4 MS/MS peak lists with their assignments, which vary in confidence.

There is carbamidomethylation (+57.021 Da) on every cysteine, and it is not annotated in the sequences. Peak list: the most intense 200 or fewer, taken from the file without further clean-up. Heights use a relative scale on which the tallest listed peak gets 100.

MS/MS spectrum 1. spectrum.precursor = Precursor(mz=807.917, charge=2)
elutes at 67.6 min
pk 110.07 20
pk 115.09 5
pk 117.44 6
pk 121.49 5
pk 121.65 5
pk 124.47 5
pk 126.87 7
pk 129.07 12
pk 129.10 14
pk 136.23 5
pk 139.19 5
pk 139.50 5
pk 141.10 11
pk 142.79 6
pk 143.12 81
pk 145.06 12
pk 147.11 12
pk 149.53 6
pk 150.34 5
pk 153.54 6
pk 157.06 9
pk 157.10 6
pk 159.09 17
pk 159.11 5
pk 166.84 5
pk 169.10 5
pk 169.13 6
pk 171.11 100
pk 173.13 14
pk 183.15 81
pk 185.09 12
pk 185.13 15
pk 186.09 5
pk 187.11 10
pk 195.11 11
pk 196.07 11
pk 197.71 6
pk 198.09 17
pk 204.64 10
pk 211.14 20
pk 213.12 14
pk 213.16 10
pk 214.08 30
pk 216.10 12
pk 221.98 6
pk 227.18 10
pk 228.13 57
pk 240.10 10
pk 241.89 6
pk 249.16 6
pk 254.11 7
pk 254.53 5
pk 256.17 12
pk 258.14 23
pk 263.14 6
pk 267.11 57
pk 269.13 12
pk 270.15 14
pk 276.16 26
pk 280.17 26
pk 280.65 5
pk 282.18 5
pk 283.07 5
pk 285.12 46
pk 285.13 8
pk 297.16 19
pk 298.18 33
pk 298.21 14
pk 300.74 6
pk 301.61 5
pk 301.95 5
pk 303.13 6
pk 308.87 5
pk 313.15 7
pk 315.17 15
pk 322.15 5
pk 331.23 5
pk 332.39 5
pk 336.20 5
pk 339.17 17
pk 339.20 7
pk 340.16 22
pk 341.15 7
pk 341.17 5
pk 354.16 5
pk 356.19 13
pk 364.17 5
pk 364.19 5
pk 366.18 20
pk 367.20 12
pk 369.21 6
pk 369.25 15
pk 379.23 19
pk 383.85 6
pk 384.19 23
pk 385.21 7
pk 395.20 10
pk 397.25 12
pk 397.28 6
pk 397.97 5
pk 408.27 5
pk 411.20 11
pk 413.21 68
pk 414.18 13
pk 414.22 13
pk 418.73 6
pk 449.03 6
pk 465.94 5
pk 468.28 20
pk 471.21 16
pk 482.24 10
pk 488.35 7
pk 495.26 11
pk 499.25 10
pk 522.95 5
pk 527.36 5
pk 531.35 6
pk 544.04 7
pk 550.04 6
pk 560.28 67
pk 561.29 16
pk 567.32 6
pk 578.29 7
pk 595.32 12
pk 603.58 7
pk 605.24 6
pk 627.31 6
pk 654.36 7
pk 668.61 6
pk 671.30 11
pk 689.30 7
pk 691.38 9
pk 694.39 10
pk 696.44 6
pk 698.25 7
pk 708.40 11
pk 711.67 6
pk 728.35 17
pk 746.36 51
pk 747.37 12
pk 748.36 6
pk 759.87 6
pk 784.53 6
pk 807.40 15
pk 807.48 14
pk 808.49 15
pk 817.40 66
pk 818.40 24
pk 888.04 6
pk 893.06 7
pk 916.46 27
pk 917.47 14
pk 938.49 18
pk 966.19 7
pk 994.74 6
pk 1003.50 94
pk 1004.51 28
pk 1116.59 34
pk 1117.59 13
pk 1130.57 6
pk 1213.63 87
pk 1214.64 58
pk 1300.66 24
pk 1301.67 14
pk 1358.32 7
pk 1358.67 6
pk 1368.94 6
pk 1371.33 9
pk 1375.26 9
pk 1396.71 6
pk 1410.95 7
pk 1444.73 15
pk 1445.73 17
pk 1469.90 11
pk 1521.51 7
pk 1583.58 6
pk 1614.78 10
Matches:
  VAGSSPISVAWFHEK, confident
Protein: Titin (TTN, Q8WZ42)
Labelled peaks: 147.11 = y1+ | 276.16 = y2+ | 413.21 = y3+ | 560.28 = y4+ | 746.36 = y5+ | 817.40 = y6+ | 916.46 = y7+ | 1003.50 = y8+ | 1116.59 = y9+ | 1213.63 = y10+ | 1300.66 = y11+ | 1444.73 = y13+ | 171.11 = b2+ | 228.13 = b3+ | 315.17 = b4+ | 499.25 = b6+ | 129.10 = y1-H2O+ | 258.14 = y2-H2O+ | 395.20 = y3-H2O+ | 728.35 = y5-H2O+ | 297.16 = b4-H2O+ | 384.19 = b5-H2O+ | 143.12 = a2+ | 129.07 = AG internal | 145.06 = GS internal | 157.10 = SP-CO internal | 159.11 = SV-CO internal | 169.10 = SV-H2O internal | 183.15 = PI-CO internal | 185.09 = SP internal | 187.11 = SV internal | 198.09 = AGS-H2O internal | 211.14 = PI internal | 216.10 = AGS internal | 267.11 = HE internal | 280.17 = SPI-H2O internal | 285.13 = FH internal | 298.18 = SPI internal | 303.13 = AGSS internal | 385.21 = SSPI internal | 397.25 = PISV internal | 414.18 = FHE internal | 468.28 = PISVA internal | 471.21 = WFH internal | 654.36 = PISVAW internal | 110.07 = imm. H | 159.09 = imm. W | 414.22 = y3+ 13C | 561.29 = y4+ 13C | 747.37 = y5+ 13C | 748.36 = y5+ 13C2 | 818.40 = y6+ 13C | 917.47 = y7+ 13C | 1004.51 = y8+ 13C | 1117.59 = y9+ 13C | 1214.64 = y10+ 13C | 1301.67 = y11+ 13C | 1445.73 = y13+ 13C

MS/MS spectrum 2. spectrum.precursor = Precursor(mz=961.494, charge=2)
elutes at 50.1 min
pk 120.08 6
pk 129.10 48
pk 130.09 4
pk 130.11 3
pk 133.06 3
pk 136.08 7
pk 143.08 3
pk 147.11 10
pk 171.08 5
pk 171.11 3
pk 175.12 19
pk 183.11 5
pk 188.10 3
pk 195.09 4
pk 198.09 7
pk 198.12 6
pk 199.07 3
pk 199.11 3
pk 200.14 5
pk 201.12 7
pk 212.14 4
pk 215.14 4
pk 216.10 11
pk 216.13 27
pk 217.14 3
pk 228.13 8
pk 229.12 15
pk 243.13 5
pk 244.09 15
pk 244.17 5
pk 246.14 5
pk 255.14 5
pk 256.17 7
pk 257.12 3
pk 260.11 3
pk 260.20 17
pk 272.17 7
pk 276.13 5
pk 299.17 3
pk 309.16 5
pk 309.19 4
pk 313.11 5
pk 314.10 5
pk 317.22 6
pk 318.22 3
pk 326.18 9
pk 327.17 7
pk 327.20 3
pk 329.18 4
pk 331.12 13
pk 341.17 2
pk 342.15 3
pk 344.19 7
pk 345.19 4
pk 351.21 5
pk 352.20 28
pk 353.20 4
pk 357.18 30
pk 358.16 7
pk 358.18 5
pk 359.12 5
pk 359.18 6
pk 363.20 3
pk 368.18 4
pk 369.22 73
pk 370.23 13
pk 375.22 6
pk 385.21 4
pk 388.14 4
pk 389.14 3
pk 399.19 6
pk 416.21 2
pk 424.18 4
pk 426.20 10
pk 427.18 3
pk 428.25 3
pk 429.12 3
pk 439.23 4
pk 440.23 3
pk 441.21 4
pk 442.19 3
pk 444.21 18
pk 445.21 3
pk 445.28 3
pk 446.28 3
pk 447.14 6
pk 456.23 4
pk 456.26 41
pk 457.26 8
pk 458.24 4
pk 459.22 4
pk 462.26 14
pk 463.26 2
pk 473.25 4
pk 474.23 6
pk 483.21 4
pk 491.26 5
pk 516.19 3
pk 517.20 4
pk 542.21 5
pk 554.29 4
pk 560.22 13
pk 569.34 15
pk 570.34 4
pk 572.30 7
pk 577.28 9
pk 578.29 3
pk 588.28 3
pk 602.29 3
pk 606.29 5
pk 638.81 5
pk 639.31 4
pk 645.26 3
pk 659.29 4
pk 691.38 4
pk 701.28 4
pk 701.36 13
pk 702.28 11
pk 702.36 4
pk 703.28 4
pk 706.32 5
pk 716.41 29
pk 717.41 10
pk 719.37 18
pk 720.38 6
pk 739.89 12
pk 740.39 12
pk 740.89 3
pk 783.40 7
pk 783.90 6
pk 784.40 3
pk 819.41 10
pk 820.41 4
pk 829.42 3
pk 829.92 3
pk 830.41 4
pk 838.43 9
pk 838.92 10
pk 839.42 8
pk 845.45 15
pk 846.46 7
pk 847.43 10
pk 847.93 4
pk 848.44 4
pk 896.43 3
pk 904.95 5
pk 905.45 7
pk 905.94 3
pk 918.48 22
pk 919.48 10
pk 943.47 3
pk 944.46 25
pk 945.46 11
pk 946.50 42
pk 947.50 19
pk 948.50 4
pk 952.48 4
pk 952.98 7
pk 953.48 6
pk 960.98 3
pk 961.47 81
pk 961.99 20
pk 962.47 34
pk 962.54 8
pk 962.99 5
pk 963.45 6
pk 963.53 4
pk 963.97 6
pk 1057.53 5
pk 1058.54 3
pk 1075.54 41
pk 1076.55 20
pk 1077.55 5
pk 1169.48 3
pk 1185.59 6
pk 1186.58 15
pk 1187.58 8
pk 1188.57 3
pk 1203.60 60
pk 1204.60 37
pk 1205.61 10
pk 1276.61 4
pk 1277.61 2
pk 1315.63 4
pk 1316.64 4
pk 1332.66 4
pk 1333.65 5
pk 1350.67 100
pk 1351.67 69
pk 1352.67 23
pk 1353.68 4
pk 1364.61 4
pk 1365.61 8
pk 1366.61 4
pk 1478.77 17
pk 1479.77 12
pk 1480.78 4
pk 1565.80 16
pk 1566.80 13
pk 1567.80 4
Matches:
  IDQSKFQETEFLSPPR, confident
Protein: Lamina-associated polypeptide 2, isoform alpha (TMPO, P42166)
Labelled peaks: 175.12 = y1+ | 272.17 = y2+ | 369.22 = y3+ | 456.26 = y4+ | 569.34 = y5+ | 716.41 = y6+ | 845.45 = y7+ | 946.50 = y8+ | 1075.54 = y9+ | 1203.60 = y10+ | 1350.67 = y11+ | 1478.77 = y12+ | 739.89 = y12++ | 1565.80 = y13+ | 783.40 = y13++ | 904.95 = y15++ | 229.12 = b2+ | 357.18 = b3+ | 444.21 = b4+ | 572.30 = b5+ | 719.37 = b6+ | 847.43 = b7+ | 255.14 = y2-NH3+ | 351.21 = y3-H2O+ | 352.20 = y3-NH3+ | 439.23 = y4-NH3+ | 1057.53 = y9-H2O+ | 1185.59 = y10-H2O+ | 1186.58 = y10-NH3+ | 1332.66 = y11-H2O+ | 1333.65 = y11-NH3+ | 838.43 = y14-H2O++ | 838.92 = y14-NH3++ | 896.43 = y15-NH3++ | 426.20 = b4-H2O+ | 427.18 = b4-NH3+ | 554.29 = b5-H2O+ | 701.36 = b6-H2O+ | 829.42 = b7-H2O+ | 830.41 = b7-NH3+ | 201.12 = a2+ | 329.18 = a3+ | 416.21 = a4+ | 691.38 = a6+ | 952.48 = p-H2O++ | 952.98 = p-NH3++ | 188.10 = QS-CO internal | 198.09 = QS-H2O internal | 198.12 = SK-H2O internal | 216.10 = QS internal | 216.13 = SK internal | 244.09 = DQ internal | 276.13 = FQ internal | 313.11 = DQS-H2O internal | 326.18 = QSK-H2O internal | 331.12 = DQS internal | 344.19 = QSK internal | 345.19 = SKF-H2O internal | 363.20 = SKF internal | 459.22 = DQSK internal | 491.26 = QSKF internal | 120.08 = imm. F | 217.14 = SK internal 13C | 353.20 = y3-NH3+ 13C | 358.18 = b3+ 13C | 370.23 = y3+ 13C | 445.21 = b4+ 13C | 457.26 = y4+ 13C | 570.34 = y5+ 13C | 702.36 = b6-H2O+ 13C | 717.41 = y6+ 13C | 720.38 = b6+ 13C | 740.39 = y12++ 13C | 740.89 = y12++ 13C2 | 783.90 = y13++ 13C | 784.40 = y13++ 13C2 | 839.42 = y14-NH3++ 13C | 846.46 = y7+ 13C | 848.44 = b7+ 13C | 905.45 = y15++ 13C | 905.94 = y15++ 13C2 | 947.50 = y8+ 13C | 948.50 = y8+ 13C2 | 953.48 = p-NH3++ 13C | 1058.54 = y9-H2O+ 13C | 1076.55 = y9+ 13C | 1077.55 = y9+ 13C2 | 1187.58 = y10-NH3+ 13C | 1188.57 = y10-NH3+ 13C2 | 1204.60 = y10+ 13C | 1205.61 = y10+ 13C2 | 1351.67 = y11+ 13C | 1352.67 = y11+ 13C2 | 1353.68 = y11+ 13C3 | 1479.77 = y12+ 13C | 1480.78 = y12+ 13C2 | 1566.80 = y13+ 13C | 1567.80 = y13+ 13C2

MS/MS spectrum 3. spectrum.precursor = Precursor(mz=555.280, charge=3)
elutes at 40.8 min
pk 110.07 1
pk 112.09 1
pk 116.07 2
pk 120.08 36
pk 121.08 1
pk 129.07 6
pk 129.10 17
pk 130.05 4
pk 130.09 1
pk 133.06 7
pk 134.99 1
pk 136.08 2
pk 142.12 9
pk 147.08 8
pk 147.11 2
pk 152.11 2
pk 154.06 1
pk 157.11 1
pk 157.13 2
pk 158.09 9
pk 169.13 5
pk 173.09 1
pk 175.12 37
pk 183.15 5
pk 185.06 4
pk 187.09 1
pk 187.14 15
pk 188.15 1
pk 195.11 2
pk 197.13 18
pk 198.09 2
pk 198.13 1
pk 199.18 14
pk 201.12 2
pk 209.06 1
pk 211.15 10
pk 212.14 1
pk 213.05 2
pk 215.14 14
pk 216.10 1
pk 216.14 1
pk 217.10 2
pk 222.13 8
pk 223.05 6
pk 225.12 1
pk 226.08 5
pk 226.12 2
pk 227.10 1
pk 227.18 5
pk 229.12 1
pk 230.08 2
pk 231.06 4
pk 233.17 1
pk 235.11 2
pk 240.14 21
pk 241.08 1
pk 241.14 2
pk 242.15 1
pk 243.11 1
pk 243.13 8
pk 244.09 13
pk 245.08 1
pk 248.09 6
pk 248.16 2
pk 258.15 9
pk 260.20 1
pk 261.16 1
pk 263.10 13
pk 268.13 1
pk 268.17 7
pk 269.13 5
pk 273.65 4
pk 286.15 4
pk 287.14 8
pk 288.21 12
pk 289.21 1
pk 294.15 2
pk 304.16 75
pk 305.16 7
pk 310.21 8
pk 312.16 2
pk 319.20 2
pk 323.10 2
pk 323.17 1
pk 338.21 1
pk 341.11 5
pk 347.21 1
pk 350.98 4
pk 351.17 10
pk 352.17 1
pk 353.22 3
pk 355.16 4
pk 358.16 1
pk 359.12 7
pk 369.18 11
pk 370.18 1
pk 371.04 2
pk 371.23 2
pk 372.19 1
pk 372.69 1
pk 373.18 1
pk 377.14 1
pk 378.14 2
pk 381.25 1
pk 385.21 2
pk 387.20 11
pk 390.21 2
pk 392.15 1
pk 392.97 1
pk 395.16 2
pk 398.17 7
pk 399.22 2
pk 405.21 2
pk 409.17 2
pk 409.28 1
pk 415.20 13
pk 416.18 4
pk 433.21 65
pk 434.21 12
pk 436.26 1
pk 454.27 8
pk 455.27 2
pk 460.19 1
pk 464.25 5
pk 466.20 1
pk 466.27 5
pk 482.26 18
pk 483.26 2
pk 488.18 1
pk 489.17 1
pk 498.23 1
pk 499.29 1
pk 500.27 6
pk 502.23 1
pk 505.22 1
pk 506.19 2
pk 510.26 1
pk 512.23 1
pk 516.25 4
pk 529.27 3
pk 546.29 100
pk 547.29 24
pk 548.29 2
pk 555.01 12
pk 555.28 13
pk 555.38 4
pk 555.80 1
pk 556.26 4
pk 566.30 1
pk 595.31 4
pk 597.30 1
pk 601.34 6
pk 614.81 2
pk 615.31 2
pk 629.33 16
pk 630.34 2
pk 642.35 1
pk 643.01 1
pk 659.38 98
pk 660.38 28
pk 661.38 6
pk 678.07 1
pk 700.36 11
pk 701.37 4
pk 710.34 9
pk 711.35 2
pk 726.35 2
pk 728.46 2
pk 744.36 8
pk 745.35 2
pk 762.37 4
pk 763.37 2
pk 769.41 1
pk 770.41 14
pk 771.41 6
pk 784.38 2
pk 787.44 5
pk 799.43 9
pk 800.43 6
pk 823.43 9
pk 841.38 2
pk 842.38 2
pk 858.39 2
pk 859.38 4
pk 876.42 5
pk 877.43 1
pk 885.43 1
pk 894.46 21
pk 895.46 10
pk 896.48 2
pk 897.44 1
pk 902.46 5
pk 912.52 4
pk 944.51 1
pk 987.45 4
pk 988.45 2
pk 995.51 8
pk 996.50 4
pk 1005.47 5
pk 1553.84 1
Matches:
  EKEIFDN[+0.9840]QLLEER, leaning
  EKEIFDNQ[+0.9840]LLEER, doubtful
Protein: PWWP domain-containing DNA repair factor 3A (PWWP3A, Q2TAK8)
Labelled peaks under the best match: 175.12 = y1+ | 304.16 = y2+ | 433.21 = y3+ | 546.29 = y4+ | 273.65 = y4++ | 659.38 = y5+ | 787.44 = y6+ | 902.46 = y7+ | 258.15 = b2+ | 500.27 = b4+ | 762.37 = b6+ | 157.11 = y1-H2O+ | 158.09 = y1-NH3+ | 286.15 = y2-H2O+ | 287.14 = y2-NH3+ | 415.20 = y3-H2O+ | 416.18 = y3-NH3+ | 529.27 = y4-NH3+ | 642.35 = y5-NH3+ | 770.41 = y6-NH3+ | 385.21 = y6-H2O++ | 240.14 = b2-H2O+ | 369.18 = b3-H2O+ | 482.26 = b4-H2O+ | 629.33 = b5-H2O+ | 744.36 = b6-H2O+ | 373.18 = b6-NH3++ | 859.38 = b7-H2O+ | 987.45 = b8-H2O+ | 555.28 = p+++ | 199.18 = LL-CO internal | 215.14 = EI-CO internal | 216.10 = N[+0.9840]Q-CO internal | 225.12 = EI-H2O internal | 227.18 = LL internal | 231.06 = DN[+0.9840] internal | 233.17 = IF-CO internal | 235.11 = FD-CO internal | 242.15 = QL internal | 243.13 = EI internal | 244.09 = N[+0.9840]Q internal | 261.16 = IF internal | 263.10 = FD internal | 353.22 = KEI-H2O internal | 359.12 = DN[+0.9840]Q internal | 371.23 = KEI internal | 372.19 = EIF-H2O internal | 390.21 = EIF internal | 506.19 = FDN[+0.9840]Q internal | 112.09 = imm. R-NH3 | 120.08 = imm. F | 121.08 = imm. F 13C | 216.14 = EI-CO internal 13C | 241.14 = b2-H2O+ 13C | 305.16 = y2+ 13C | 370.18 = b3-H2O+ 13C | 434.21 = y3+ 13C | 483.26 = b4-H2O+ 13C | 547.29 = y4+ 13C | 630.34 = b5-H2O+ 13C | 660.38 = y5+ 13C | 661.38 = y5+ 13C2 | 763.37 = b6+ 13C | 771.41 = y6-NH3+ 13C | 988.45 = b8-H2O+ 13C

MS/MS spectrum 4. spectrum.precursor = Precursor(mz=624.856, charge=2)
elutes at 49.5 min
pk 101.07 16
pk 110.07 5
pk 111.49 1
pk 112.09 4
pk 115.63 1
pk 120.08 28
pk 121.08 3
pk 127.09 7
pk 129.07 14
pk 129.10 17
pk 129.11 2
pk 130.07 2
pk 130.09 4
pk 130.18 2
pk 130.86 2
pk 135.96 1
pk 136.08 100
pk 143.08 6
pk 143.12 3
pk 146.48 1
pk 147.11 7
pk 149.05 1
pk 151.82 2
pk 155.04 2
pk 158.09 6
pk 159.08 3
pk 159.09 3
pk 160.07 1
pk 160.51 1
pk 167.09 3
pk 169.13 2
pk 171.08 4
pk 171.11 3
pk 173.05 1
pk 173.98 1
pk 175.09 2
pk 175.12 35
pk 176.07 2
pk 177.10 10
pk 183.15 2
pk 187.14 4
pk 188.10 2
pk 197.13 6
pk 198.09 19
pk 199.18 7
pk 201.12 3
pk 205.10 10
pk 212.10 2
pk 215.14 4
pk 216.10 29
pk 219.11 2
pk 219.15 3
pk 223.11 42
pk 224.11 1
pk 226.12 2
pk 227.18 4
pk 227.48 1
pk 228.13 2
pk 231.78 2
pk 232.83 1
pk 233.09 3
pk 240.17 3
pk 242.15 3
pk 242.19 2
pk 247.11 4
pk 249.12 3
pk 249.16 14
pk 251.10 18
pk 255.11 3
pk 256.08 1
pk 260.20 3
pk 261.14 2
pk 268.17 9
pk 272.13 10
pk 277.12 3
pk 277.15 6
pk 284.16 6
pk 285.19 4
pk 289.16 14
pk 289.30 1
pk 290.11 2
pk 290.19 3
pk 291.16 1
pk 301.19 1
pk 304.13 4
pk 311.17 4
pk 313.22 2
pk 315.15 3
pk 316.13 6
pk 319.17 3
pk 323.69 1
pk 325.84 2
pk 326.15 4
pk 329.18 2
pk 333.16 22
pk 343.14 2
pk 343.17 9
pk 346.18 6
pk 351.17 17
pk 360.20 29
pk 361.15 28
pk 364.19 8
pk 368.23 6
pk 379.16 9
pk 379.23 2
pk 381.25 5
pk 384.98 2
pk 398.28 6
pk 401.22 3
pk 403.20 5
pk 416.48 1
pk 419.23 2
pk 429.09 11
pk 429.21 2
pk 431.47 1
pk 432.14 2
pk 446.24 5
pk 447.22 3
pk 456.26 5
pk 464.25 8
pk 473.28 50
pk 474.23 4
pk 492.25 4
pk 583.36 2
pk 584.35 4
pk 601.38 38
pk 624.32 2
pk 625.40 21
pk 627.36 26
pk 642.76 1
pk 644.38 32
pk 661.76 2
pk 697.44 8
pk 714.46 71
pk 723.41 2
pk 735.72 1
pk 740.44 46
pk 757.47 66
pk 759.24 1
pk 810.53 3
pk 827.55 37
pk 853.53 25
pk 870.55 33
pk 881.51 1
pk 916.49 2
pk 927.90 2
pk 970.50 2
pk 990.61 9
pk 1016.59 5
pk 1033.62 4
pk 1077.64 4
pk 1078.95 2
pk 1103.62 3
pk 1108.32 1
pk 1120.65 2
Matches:
  GASYILK[+43.0058]LANR, confident
Protein: Leukocyte elastase inhibitor (SERPINB1, P30740)
Labelled peaks: 175.12 = y1+ | 289.16 = y2+ | 360.20 = y3+ | 473.28 = y4+ | 644.38 = y5+ | 757.47 = y6+ | 870.55 = y7+ | 1033.62 = y8+ | 1120.65 = y9+ | 129.07 = b2+ | 216.10 = b3+ | 379.16 = b4+ | 492.25 = b5+ | 158.09 = y1-NH3+ | 272.13 = y2-NH3+ | 343.17 = y3-NH3+ | 456.26 = y4-NH3+ | 627.36 = y5-NH3+ | 740.44 = y6-NH3+ | 853.53 = y7-NH3+ | 1016.59 = y8-NH3+ | 1103.62 = y9-NH3+ | 198.09 = b3-H2O+ | 361.15 = b4-H2O+ | 474.23 = b5-H2O+ | 101.07 = a2+ | 188.10 = a3+ | 351.17 = a4+ | 464.25 = a5+ | 159.08 = AS internal | 199.18 = IL-CO internal | 223.11 = SY-CO internal | 227.18 = IL internal | 233.09 = SY-H2O internal | 249.16 = YI-CO internal | 251.10 = SY internal | 277.15 = YI internal | 285.19 = LK[+43.0058] internal | 346.18 = SYI-H2O internal | 364.19 = SYI internal | 398.28 = ILK[+43.0058] internal | 112.09 = imm. R-NH3 | 129.11 = imm. R | 136.08 = imm. Y | 224.11 = SY-CO internal 13C

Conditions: The biological material was derived from Homo sapiens. Cleavage enzyme: trypsin. How were the ions fragmented? By HCD.